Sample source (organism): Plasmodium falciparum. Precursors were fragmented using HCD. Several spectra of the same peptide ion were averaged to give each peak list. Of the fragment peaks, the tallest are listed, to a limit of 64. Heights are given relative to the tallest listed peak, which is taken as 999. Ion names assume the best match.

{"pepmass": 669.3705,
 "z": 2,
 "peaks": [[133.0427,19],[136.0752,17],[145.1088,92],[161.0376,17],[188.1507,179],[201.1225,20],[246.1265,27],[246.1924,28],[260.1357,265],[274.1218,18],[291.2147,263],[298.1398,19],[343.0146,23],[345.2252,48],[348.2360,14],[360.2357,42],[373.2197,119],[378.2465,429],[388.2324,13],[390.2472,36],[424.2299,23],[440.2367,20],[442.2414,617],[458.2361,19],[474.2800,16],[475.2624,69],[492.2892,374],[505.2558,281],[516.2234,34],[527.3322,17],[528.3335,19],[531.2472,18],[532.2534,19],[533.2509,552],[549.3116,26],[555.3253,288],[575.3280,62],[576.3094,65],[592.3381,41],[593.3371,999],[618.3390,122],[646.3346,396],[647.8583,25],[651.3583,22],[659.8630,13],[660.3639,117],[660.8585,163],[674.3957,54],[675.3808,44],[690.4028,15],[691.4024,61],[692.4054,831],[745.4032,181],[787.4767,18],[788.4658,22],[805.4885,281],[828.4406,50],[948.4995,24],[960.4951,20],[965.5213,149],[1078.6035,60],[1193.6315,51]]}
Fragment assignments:
- immonium C(cam), 133.04
- intact tag, 145.11
- int(VT), 201.12
- int(LC(+57.02)-CO), 246.13
- b1, 260.14
- int(LC(+57.02)), 274.12
- y1, 291.21
- a2, 345.23
- y2-H2O, 360.24
- b2, 373.22
- y2, 378.25
- y3-H2O, 474.28
- y3-NH3, 475.26
- y3, 492.29
- a3, 505.26
- b3, 533.25
- y4-H2O, 575.33
- y4-NH3, 576.31
- y4, 593.34
- a4, 618.34
- b4, 646.33
- prec-H2O²⁺, 660.36
- prec-NH3²⁺, 660.86
- y5-H2O, 674.40
- y5-NH3, 675.38
- y5, 692.41
- b5, 745.40
- y6-H2O, 787.48
- y6-NH3, 788.47
- y6, 805.49
- b6-H2O, 828.44
- y7-NH3, 948.50
- b7, 960.50
- y7, 965.52
- y8, 1078.60
Leading candidate: (+144.10)-DLC(+57.02)IVTNSK(+144.10)
How sure: 99%
Mods: an iTRAQ 4-plex tag on the N-terminus, carbamidomethylation on C3 and an iTRAQ 4-plex tag on K9; Residues the ladder does not order: none